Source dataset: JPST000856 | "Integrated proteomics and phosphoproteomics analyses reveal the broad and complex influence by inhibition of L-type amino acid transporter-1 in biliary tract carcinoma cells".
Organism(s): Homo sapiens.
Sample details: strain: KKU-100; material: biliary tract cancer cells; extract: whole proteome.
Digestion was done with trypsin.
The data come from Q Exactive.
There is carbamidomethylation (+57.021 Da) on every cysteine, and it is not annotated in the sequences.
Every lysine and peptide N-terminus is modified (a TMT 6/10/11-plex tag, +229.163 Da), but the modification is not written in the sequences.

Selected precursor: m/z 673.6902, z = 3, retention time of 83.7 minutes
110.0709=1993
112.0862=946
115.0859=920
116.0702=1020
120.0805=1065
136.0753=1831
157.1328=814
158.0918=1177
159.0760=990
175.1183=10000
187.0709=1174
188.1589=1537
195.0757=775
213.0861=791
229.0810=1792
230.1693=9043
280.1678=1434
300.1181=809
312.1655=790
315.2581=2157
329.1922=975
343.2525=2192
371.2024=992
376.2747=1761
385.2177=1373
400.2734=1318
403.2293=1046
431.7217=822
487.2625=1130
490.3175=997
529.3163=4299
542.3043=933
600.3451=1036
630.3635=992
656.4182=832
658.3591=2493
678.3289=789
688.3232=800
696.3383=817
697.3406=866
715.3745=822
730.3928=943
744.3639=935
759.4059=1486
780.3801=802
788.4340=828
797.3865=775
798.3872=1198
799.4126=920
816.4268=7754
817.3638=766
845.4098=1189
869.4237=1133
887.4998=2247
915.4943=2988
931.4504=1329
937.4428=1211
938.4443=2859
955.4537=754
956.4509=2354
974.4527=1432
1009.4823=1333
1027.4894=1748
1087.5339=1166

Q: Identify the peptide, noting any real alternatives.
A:
1. IGEETGVIETSDRLDR	very strong, 99%

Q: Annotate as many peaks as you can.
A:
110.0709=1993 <unknown>
112.0862=946 <immonium R-NH3>
115.0859=920 <unknown>
116.0702=1020 <unknown>
120.0805=1065 <unknown>
136.0753=1831 <unknown>
157.1328=814 <unknown>
158.0918=1177 <y1-NH3>
159.0760=990 <internal TG>
175.1183=10000 <y1>
187.0709=1174 <internal GE>
188.1589=1537 <unknown>
195.0757=775 <unknown>
213.0861=791 <unknown>
229.0810=1792 <unknown>
230.1693=9043 <cleaved tag>
280.1678=1434 <y4^2>
300.1181=809 <unknown>
312.1655=790 <unknown>
315.2581=2157 <a1>
329.1922=975 <unknown>
343.2525=2192 <b1>
371.2024=992 <unknown>
376.2747=1761 <unknown>
385.2177=1373 <y3-H2O>
400.2734=1318 <b2>
403.2293=1046 <y3>
431.7217=822 <y7^2>
487.2625=1130 <unknown>
490.3175=997 <unknown>
529.3163=4299 <b3>
542.3043=933 <y4-NH3>
600.3451=1036 <unknown>
630.3635=992 <a4>
656.4182=832 <unknown>
658.3591=2493 <b4>
678.3289=789 <unknown>
688.3232=800 <unknown>
696.3383=817 <unknown>
697.3406=866 <unknown>
715.3745=822 <unknown>
730.3928=943 <unknown>
744.3639=935 <y6-NH3>
759.4059=1486 <b5>
780.3801=802 <unknown>
788.4340=828 <a6>
797.3865=775 <unknown>
798.3872=1198 <unknown>
799.4126=920 <unknown>
816.4268=7754 <b6>
817.3638=766 <unknown>
845.4098=1189 <y7-NH3>
869.4237=1133 <unknown>
887.4998=2247 <a7>
915.4943=2988 <b7>
931.4504=1329 <unknown>
937.4428=1211 <unknown>
938.4443=2859 <unknown>
955.4537=754 <unknown>
956.4509=2354 <unknown>
974.4527=1432 <y8-NH3>
1009.4823=1333 <unknown>
1027.4894=1748 <unknown>
1087.5339=1166 <y9-NH3>